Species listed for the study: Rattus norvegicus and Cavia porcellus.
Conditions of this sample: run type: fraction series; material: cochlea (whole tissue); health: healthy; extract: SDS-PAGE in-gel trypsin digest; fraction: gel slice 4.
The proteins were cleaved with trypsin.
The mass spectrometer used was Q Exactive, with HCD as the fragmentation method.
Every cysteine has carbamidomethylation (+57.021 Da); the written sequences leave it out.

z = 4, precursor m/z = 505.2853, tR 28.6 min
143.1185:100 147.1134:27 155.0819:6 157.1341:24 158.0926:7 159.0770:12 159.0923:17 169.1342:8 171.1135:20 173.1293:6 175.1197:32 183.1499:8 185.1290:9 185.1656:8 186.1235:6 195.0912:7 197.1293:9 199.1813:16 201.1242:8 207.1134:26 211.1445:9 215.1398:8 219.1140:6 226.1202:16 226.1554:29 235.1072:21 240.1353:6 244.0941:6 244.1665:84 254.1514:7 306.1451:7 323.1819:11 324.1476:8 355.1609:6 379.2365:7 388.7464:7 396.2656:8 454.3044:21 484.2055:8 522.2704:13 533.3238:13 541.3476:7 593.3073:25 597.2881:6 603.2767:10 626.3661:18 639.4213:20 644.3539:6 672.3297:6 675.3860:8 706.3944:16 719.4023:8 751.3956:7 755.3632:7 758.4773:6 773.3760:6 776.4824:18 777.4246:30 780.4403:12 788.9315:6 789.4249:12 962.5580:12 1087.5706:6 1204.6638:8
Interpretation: GITGIEDKELWHGKPLPK
P(correct): 99%
Chemical formula: C93H148N24O26 | Calculated monoisotopic mass: 2017.0997 Da | Precursor mass error: +6.2 ppm | Matched intensity: 41% | Bond coverage: 8 of 17 | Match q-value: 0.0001 | Organism: Cavia porcellus | Observed mass: 2017.112 Da | Order not fixed by the main ion series: G1-I2, T3-I5, E6-L10, G13-K14, P15-L16
Interpreted peaks:
143.1185 → a2
244.1665 → y2
226.1554 → y2-H2O
147.1134 → y1
454.3044 → y4
171.1135 → b2
639.4213 → y6
776.4824 → y7
159.0923 → imm(W)
962.5580 → y8
323.1819 → int(HGK)
388.7464 → y7++
254.1514 → b3-H2O
788.9315 → y13++